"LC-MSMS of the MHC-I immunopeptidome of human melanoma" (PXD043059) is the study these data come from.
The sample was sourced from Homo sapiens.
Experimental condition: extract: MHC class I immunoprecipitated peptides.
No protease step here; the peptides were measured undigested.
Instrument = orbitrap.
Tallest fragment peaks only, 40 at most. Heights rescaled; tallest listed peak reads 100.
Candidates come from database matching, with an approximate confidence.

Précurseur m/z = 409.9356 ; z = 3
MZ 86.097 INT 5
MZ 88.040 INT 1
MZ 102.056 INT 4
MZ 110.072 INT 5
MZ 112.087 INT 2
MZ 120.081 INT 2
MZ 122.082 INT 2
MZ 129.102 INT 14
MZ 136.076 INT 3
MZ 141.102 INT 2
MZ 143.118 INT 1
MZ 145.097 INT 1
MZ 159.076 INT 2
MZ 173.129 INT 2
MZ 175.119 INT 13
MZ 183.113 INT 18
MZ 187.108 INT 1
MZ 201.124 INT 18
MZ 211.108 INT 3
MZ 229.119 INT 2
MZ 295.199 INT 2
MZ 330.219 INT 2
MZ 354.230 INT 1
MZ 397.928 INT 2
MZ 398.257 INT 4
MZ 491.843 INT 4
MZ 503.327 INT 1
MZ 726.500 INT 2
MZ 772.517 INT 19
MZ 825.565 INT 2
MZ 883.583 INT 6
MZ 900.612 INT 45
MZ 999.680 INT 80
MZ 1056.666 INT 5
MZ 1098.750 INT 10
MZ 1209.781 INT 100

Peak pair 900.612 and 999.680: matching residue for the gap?
The gap equals 99.068 and corresponds to valine (V), which has a residue mass of 99.068.

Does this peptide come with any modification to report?
No modifications to list.

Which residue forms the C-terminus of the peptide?
It is arginine (R).

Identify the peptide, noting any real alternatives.
1. EVVKLRISKR [99%]

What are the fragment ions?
{"999.680": "y8+", "900.612": "y7+", "772.517": "y6+", "201.124": "a2+", "175.119": "y1+", "1098.750": "y9+", "883.583": "y7-NH3+", "86.097": "immonium L/I", "102.056": "a1+", "211.108": "b2-H2O+", "229.119": "b2+", "330.219": "y5++", "112.087": "immonium R-NH3", "354.230": "b6-H2O++", "503.327": "y4+"}

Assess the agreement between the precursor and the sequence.
That is an error of +2.2 ppm, since the calculated m/z is 409.9347.

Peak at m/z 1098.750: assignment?
Peak at m/z 1098.750, assigned y9+: the last 9 residues (VVKLRISKR), charge 1+.